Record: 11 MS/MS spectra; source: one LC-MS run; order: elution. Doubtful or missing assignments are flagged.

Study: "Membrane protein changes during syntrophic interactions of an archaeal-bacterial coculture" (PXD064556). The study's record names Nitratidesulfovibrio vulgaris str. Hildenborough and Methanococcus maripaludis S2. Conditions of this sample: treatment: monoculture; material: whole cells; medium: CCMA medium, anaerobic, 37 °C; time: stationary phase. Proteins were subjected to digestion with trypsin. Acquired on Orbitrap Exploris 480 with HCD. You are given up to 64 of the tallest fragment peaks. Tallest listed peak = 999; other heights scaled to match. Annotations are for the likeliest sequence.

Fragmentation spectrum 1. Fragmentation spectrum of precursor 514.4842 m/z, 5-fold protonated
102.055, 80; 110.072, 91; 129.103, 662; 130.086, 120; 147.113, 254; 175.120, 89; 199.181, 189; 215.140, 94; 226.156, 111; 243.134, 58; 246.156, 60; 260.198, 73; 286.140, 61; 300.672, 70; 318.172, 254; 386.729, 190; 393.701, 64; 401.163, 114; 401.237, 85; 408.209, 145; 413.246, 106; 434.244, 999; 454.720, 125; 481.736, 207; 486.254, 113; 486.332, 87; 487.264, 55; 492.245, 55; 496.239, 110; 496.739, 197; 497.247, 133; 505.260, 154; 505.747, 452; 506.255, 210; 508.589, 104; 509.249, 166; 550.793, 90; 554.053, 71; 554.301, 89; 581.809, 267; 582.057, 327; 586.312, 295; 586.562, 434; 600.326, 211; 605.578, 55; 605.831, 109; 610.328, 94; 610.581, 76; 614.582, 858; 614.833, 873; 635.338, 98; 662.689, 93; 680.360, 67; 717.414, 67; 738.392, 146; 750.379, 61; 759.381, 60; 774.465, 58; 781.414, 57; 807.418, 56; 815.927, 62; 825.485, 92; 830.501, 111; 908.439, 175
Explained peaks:
147.11 → y1
300.67 → y5 2+
825.49 → y7
413.25 → y7 2+
662.69 → y17 3+
738.39 → y19 3+
781.41 → y20 3+
129.10 → y1-H2O
130.09 → y1-NH3
486.25 → y4-NH3
199.18 → a2
102.06 → E immonium
Leading candidate: ILENIKKEKQDESSTPKPQVEK, 90%
Molecular formula: C111H190N30O39
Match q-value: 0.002
From protein: Protein-glutamate methylesterase/protein-glutamine glutaminase (cheB, P62647)
Species: Methanococcus maripaludis

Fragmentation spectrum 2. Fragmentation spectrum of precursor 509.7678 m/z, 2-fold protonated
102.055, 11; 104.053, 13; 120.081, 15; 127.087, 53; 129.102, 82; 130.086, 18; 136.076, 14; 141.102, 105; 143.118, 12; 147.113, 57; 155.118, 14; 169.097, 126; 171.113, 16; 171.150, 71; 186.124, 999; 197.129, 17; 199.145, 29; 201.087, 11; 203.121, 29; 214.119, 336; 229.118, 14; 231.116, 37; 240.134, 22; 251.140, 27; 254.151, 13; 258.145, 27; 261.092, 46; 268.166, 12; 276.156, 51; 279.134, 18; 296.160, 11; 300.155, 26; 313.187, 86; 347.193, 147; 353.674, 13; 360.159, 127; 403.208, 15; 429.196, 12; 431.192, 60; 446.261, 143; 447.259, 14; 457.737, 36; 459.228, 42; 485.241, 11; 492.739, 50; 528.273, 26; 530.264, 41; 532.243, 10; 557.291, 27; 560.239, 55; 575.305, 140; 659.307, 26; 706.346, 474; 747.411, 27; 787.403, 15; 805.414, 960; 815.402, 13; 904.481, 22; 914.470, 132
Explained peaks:
147.11 → y1
276.16 → y2
347.19 → y3
446.26 → y4
575.31 → y5
706.35 → y6
353.67 → y6 2+
805.41 → y7
403.21 → y7 2+
904.48 → y8
214.12 → b2
313.19 → b3
129.10 → y1-H2O
130.09 → y1-NH3
258.15 → y2-H2O
557.29 → y5-H2O
787.40 → y7-H2O
296.16 → b3-NH3
186.12 → a2
143.12 → internal VA-CO
171.11 → internal VA
171.15 → internal VV-CO
199.15 → internal VV
201.09 → internal AE
203.12 → internal VM-CO
229.12 → internal EV
231.12 → internal VM
261.09 → internal ME
300.16 → internal EVA
360.16 → internal VME
429.20 → internal EVAE
459.23 → internal VVME
102.06 → E immonium
104.05 → M immonium
Leading candidate: NVVMEVAEK, 99%
Molecular formula: C43H75N11O15S
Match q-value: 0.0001
From protein: Sirohydrochlorin cobaltochelatase (cbiX, P61819)
Species: Methanococcus maripaludis

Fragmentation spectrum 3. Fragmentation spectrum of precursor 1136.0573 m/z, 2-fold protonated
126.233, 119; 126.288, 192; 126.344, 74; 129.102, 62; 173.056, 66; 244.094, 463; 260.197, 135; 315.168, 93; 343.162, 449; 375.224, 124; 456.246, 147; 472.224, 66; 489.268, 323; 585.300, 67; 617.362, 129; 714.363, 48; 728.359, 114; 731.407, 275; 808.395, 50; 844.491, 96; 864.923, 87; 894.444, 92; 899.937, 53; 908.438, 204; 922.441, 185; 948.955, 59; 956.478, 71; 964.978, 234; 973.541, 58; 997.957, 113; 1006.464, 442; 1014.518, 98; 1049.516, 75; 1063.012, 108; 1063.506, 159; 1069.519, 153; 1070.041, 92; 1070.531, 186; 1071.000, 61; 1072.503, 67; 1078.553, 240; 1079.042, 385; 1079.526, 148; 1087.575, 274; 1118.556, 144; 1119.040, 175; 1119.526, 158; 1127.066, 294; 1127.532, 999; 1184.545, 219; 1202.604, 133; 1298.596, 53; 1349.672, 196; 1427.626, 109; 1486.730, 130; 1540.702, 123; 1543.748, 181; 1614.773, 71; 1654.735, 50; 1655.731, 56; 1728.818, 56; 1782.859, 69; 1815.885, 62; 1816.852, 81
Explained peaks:
260.20 → y2
375.22 → y3
489.27 → y4
617.36 → y5
731.41 → y6
844.49 → y7
973.54 → y8
1087.58 → y9
1202.60 → y10
1349.67 → y11
1486.73 → y12
1543.75 → y13
1614.77 → y14
1728.82 → y15
864.92 → y15 2+
1815.89 → y16
908.44 → y16 2+
964.98 → y17 2+
1014.52 → y18 2+
1078.55 → y20 2+
173.06 → b2
244.09 → b3
343.16 → b4
456.25 → b5
728.36 → b8
922.44 → b10
1069.52 → b11
1184.55 → b12
1298.60 → b13
1427.63 → b14
1540.70 → b15
1654.74 → b16
1782.86 → b17
948.96 → b18 2+
1006.46 → b19 2+
1063.01 → b20 2+
129.10 → y1-H2O
899.94 → y16-NH3 2+
956.48 → y17-NH3 2+
1070.04 → y20-NH3 2+
997.96 → b19-NH3 2+
315.17 → a4
894.44 → a10
1127.07 → prec-H2O 2+
1127.53 → prec-NH3 2+
1063.51 → b20 2+ 13C
1070.53 → b11 13C
1655.73 → b16 13C
Leading candidate: DGAVLSNAGHFDNEINKNDLK, 99%
Molecular formula: C96H151N29O35
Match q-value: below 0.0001
From protein: S-inosyl-L-homocysteine hydrolase (ahcY, Q6LYR8)
Species: Methanococcus maripaludis

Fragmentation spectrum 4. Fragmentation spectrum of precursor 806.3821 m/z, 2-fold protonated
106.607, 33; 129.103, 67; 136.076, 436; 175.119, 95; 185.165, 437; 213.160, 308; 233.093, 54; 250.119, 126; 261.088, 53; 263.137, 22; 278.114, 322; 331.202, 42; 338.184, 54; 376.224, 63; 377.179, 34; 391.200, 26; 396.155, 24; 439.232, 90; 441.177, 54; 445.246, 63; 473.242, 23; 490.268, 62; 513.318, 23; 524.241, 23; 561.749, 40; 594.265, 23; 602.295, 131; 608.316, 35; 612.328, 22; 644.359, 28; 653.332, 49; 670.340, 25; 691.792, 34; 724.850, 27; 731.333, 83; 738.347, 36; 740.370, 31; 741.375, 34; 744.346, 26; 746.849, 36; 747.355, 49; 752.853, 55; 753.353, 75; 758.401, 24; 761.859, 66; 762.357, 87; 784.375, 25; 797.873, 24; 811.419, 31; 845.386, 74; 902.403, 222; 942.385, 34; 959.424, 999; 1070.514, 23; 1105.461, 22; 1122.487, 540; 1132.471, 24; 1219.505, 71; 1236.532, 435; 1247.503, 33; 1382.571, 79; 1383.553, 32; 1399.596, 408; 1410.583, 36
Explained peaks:
175.12 → y1
338.18 → y2
439.23 → y3
602.30 → y4
731.33 → y5
845.39 → y6
902.40 → y7
959.42 → y8
1122.49 → y9
561.75 → y9 2+
1236.53 → y10
1399.60 → y11
213.16 → b2
376.22 → b3
490.27 → b4
653.33 → b5
1105.46 → y9-NH3
1219.51 → y10-NH3
1382.57 → y11-NH3
691.79 → y11-NH3 2+
473.24 → b4-NH3
185.17 → a2
797.87 → prec-NH3 2+
250.12 → internal YN-CO
278.11 → internal YN
441.18 → internal YNY
136.08 → Y immonium
Leading candidate: LVYNYGGNEYTYR, 99%
Molecular formula: C74H102N18O23
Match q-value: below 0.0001
From protein: Uncharacterized protein (MMP0814, Q6LZ15)
Species: Methanococcus maripaludis

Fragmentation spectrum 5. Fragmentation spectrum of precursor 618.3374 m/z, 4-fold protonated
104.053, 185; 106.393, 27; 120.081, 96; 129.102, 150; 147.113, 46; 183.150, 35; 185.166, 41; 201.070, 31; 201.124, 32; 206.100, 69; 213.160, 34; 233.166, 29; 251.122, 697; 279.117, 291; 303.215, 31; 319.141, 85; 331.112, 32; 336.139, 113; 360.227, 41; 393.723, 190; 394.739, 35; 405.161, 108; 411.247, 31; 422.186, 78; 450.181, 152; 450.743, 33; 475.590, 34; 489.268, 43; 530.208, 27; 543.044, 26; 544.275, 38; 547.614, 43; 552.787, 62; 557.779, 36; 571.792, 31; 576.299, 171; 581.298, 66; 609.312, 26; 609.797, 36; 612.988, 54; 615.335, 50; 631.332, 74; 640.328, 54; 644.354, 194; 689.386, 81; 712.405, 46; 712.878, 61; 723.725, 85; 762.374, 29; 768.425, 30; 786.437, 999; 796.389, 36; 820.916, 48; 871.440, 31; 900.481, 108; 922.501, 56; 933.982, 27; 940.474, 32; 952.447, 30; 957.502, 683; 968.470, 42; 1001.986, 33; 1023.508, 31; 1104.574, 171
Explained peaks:
411.25 → y3
631.33 → y5
762.37 → y6
952.45 → y17 2+
1001.99 → y18 2+
104.05 → M immonium
Leading candidate: IKLLVEGENVKGAEIDMGYVHR, 60%; anything else, 40%

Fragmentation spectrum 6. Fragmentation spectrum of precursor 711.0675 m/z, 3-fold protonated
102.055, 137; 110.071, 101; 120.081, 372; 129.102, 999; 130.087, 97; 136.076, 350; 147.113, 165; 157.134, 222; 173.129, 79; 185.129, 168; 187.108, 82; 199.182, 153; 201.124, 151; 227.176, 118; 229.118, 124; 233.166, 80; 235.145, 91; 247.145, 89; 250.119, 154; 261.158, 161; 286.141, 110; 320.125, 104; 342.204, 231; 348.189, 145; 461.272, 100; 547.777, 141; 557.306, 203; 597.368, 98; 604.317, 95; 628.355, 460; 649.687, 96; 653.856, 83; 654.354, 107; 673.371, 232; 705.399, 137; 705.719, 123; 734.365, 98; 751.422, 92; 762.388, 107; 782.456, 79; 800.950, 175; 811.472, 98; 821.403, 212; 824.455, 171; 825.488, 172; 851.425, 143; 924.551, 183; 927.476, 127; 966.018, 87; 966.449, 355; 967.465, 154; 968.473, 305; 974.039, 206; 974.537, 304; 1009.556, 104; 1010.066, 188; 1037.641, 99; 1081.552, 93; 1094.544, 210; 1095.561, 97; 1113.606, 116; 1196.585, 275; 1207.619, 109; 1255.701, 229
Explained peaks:
147.11 → y1
261.16 → y2
348.19 → y3
461.27 → y4
851.43 → y7
966.45 → y8
1094.54 → y9
547.78 → y9 2+
1207.62 → y10
604.32 → y10 2+
653.86 → y11 2+
824.46 → y14 2+
974.04 → y17 2+
649.69 → y17 3+
1009.56 → y18 2+
673.37 → y18 3+
185.13 → b2
597.37 → b6
825.49 → b8
924.55 → b9
1037.64 → b10
129.10 → y1-H2O
130.09 → y1-NH3
157.13 → a2
705.40 → prec-NH3 3+
342.20 → internal LID
102.06 → E immonium
120.08 → F immonium
654.35 → y11 2+ 13C
974.54 → y17 2+ 13C
1010.07 → y18 2+ 13C
Leading candidate: IAGNKLIDVLKDNFELSNK, 99%
Molecular formula: C95H159N25O30
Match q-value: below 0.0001
From protein: Pseudouridine synthase:Pseudouridine synthase, Rlu. Related protein (MMP1010, Q6LYI1)
Species: Methanococcus maripaludis

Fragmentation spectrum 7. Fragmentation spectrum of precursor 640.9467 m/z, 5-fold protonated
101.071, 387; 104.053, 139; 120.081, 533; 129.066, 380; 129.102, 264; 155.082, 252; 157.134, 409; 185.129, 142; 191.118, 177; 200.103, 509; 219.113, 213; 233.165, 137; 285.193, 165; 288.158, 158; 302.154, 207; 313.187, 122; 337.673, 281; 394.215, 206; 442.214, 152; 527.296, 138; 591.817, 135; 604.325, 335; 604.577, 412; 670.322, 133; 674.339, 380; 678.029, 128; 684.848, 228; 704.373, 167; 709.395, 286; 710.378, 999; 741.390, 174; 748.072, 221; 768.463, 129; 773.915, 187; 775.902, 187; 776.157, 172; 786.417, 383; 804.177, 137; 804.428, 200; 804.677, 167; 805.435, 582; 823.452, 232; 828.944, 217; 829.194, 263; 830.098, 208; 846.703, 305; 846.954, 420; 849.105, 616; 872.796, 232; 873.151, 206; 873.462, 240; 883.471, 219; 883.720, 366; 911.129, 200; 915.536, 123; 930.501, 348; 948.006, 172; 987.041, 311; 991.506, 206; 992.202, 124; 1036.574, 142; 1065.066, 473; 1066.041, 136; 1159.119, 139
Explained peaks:
604.33 → y9 2+
709.40 → y11 2+
773.92 → y12 2+
823.45 → y13 2+
930.50 → y15 2+
987.04 → y16 2+
1036.57 → y17 2+
1159.12 → y20 2+
805.44 → y21 3+
302.15 → b5 2+
674.34 → b6
337.67 → b6 2+
394.22 → b7 2+
442.21 → internal PGGMV
104.05 → M immonium
Leading candidate: THHNIALPGGMVLDVVEPLRELYKDEVR, 90%
Molecular formula: C142H230N40O42S
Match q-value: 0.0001
From protein: GMP synthase [glutamine-hydrolyzing] subunit B (guaAB, Q6LYU3)
Species: Methanococcus maripaludis

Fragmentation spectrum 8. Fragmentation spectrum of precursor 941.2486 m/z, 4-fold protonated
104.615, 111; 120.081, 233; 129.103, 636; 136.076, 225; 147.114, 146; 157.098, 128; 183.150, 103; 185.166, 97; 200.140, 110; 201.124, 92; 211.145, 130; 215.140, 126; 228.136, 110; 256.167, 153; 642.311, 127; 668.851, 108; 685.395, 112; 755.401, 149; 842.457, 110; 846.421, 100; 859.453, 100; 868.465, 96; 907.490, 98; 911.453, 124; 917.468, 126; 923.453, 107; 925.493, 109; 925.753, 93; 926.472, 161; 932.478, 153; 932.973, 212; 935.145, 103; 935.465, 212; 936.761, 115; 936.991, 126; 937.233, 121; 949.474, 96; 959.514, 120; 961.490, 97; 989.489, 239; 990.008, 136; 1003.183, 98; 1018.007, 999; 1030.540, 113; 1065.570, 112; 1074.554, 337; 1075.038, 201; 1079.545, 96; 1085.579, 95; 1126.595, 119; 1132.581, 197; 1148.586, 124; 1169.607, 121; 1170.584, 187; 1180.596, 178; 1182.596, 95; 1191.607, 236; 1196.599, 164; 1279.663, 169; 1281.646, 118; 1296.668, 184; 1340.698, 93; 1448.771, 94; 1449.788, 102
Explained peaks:
147.11 → y1
1079.55 → y9
1180.60 → y10
1279.66 → y11
911.45 → y16 2+
989.49 → y18 2+
1018.01 → y19 2+
1074.55 → y20 2+
1191.61 → y22 2+
1296.67 → y24 2+
1126.60 → y32 3+
1169.61 → y33 3+
157.10 → b2
256.17 → b3
642.31 → b7
755.40 → b8
1182.60 → y22-H2O 2+
1449.79 → b15-H2O
1148.59 → b23-NH3 2+
129.10 → a2
936.99 → prec-NH3 4+
183.15 → internal PI-CO
201.12 → internal IS
211.15 → internal PI
228.14 → internal LGG
120.08 → F immonium
Leading candidate: GVVEGEAIISKSPISFLGGVNEEGIVTDKENELFGK, 90%
Molecular formula: C167H269N41O57
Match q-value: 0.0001
From protein: Phosphomevalonate dehydratase small subunit (MMP0902, Q6LYT5)
Species: Methanococcus maripaludis

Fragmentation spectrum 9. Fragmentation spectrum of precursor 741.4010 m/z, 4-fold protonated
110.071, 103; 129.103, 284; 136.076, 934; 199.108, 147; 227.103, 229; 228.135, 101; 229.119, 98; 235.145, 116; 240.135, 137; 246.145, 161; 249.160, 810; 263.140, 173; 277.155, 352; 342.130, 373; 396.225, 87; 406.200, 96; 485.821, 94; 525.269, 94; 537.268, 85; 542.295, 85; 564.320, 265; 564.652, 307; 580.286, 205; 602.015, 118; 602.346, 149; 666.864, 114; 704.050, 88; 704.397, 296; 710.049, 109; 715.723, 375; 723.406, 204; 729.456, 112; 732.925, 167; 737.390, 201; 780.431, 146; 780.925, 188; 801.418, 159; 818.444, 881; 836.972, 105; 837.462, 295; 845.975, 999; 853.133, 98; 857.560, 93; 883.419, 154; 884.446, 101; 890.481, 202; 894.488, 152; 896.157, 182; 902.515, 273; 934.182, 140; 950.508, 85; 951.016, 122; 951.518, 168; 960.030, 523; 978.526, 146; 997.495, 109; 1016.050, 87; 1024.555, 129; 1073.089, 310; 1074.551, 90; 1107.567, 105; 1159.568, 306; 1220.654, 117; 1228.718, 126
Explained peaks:
246.15 → y2
729.46 → y6
485.82 → y8 2+
1228.72 → y10
732.93 → y12 2+
845.98 → y14 2+
564.32 → y14 3+
902.52 → y15 2+
602.02 → y15 3+
960.03 → y16 2+
1024.56 → y17 2+
1073.09 → y18 2+
715.72 → y18 3+
853.13 → y22 3+
896.16 → y23 3+
277.16 → b2
406.20 → b3
704.40 → b6
818.44 → b7
1159.57 → b10
580.29 → b10 2+
228.14 → y2-H2O
229.12 → y2-NH3
836.97 → y14-H2O 2+
837.46 → y14-NH3 2+
951.02 → y16-H2O 2+
951.52 → y16-NH3 2+
1016.05 → y17-NH3 2+
801.42 → b7-NH3
249.16 → a2
199.11 → internal PE-CO
227.10 → internal PE
342.13 → internal PED
110.07 → H immonium
136.08 → Y immonium
564.65 → y14 3+ 13C
602.35 → y15 3+ 13C
Leading candidate: YLEKGLNPEDLPEHVEELKEKILNL, 99%
Molecular formula: C134H216N32O43
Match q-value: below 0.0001
From protein: Large ribosomal subunit protein uL18 (rpl18, Q6LXD4)
Species: Methanococcus maripaludis
Apparently also in the isolation window: YVIEGALSIKDQF/2 at m/z 741.90, with b2 263.14, y4 537.27, y6 737.39, y9 978.53, y10 1107.57, y11 1220.65

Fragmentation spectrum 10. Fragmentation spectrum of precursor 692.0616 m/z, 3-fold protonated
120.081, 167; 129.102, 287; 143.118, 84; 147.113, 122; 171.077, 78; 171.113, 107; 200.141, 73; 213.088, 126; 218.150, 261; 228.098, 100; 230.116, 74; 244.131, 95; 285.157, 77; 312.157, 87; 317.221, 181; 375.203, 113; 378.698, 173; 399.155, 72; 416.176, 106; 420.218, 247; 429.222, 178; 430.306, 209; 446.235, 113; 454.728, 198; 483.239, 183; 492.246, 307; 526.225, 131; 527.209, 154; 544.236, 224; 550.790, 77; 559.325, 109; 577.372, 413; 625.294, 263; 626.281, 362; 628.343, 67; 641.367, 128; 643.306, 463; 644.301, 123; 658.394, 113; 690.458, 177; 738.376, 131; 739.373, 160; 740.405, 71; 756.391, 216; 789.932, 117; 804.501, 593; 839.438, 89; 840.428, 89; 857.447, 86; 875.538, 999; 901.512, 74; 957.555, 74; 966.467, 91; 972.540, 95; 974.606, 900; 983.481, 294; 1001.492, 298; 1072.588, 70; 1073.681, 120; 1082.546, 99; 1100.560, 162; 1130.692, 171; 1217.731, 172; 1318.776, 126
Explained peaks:
147.11 → y1
218.15 → y2
317.22 → y3
430.31 → y4
577.37 → y5
690.46 → y6
804.50 → y7
875.54 → y8
974.61 → y9
1073.68 → y10
1130.69 → y11
1217.73 → y12
1318.78 → y13
230.12 → b2
416.18 → b4
544.24 → b5
643.31 → b6
756.39 → b7
857.45 → b8
1001.49 → b10
1100.56 → b11
129.10 → y1-H2O
200.14 → y2-H2O
213.09 → b2-NH3
399.16 → b4-NH3
526.23 → b5-H2O
527.21 → b5-NH3
625.29 → b6-H2O
626.28 → b6-NH3
738.38 → b7-H2O
739.37 → b7-NH3
839.44 → b8-H2O
983.48 → b10-H2O
1082.55 → b11-H2O
143.12 → internal VA-CO
171.11 → internal VA
244.13 → internal SGV
285.16 → internal VAN
375.20 → internal NIF
120.08 → F immonium
Leading candidate: QTADQVLTSGVVANIFLVAK, 99%
Molecular formula: C93H156N24O29
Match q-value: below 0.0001
From protein: Phosphoglycerate kinase (pgk, P62423)
Species: Methanococcus maripaludis

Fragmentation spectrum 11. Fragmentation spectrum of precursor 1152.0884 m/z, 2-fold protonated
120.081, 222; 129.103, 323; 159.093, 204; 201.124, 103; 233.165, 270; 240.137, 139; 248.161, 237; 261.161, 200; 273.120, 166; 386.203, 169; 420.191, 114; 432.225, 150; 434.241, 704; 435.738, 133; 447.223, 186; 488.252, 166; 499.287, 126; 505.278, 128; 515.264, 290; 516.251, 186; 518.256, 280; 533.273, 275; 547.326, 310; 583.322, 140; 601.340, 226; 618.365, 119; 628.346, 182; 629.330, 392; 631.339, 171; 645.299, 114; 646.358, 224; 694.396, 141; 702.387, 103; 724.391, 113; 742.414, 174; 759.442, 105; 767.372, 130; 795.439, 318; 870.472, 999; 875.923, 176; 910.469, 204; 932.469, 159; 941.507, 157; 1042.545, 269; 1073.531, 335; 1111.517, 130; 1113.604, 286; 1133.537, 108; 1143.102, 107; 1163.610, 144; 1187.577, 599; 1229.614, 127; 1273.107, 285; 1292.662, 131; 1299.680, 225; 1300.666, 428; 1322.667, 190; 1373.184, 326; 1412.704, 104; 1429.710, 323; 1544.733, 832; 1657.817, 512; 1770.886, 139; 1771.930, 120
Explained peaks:
248.16 → y2
434.24 → y3
547.33 → y4
694.40 → y5
795.44 → y6
910.47 → y7
1073.53 → y8
1187.58 → y9
1300.67 → y10
1429.71 → y11
1544.73 → y12
1657.82 → y13
1770.89 → y14
261.16 → b2
432.23 → b4
533.27 → b5
646.36 → b6
759.44 → b7
129.10 → y1-H2O
515.26 → b5-H2O
516.25 → b5-NH3
628.35 → b6-H2O
629.33 → b6-NH3
742.41 → b7-NH3
233.17 → a2
505.28 → a5
618.37 → a6
273.12 → internal GNT
386.20 → internal GNTL
420.19 → internal FGNT
120.08 → F immonium
159.09 → W immonium
Leading candidate: LFGNTLIDELNYDTFIWTK, 99%
Molecular formula: C109H159N23O32
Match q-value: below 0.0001
From protein: H+-transporting two-sector ATPase, A subunit (MMP0408, Q6M063)
Species: Methanococcus maripaludis